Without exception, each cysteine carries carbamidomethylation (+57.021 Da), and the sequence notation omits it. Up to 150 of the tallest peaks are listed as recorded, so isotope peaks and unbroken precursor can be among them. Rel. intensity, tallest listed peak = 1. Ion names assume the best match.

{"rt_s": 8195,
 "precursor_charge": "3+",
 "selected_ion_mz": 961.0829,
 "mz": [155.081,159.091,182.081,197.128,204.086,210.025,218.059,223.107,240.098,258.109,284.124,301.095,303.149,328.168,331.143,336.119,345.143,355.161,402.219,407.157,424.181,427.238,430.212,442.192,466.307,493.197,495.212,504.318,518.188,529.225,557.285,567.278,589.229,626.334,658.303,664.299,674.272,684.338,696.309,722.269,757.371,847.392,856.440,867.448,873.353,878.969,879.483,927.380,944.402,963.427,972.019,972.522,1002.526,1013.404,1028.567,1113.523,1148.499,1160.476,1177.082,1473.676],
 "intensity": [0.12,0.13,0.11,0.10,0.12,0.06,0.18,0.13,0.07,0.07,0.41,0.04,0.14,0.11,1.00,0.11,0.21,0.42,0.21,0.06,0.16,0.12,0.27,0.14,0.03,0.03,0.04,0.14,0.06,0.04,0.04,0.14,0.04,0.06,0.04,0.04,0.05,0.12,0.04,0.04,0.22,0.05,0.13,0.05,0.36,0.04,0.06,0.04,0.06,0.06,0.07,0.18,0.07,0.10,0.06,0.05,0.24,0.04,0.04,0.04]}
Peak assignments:
- 182.08: y1 +Y
- 345.14: y2 +Y
- 873.35: y8
- 944.40: y9 +A
- 218.06: b2 +CG
- 331.14: b3 +L
- 430.21: b4 +V
- 626.33: b6 +PV
- 757.37: b7 +M
- 856.44: b8 +V
- 1113.52: b10 +EQ
- 1013.40: y10-H2O
- 303.15: a3
- 402.22: a4
- 240.10: internal GEA-H2O
- 258.11: internal GEA
- 284.12: internal PGE
- 328.17: internal PVM
- 355.16: internal APGE
- 407.16: internal QYD
- 427.24: internal VPVM
- 442.19: internal PGEAS
- 529.23: internal PGEASS
- 684.34: internal PVMVEQ
Match: CGLVPVMVEQYDADLCSAPGEASSYY
Reliability: fairly confident
Runners-up: none close
Chemical formula: C124H185N29O44S3; Precursor error: -0.8 ppm; Bonds covered: 11 of 25; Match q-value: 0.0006; Neutral mass: 2880.227 Da; Peptide ends: one end was not made by the enzyme

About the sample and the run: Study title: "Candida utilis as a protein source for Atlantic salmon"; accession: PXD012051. Taxonomy: Salmo salar. Recorded for this sample: material: blood plasma. Cleavage enzyme: trypsin. Spectra from Q Exactive.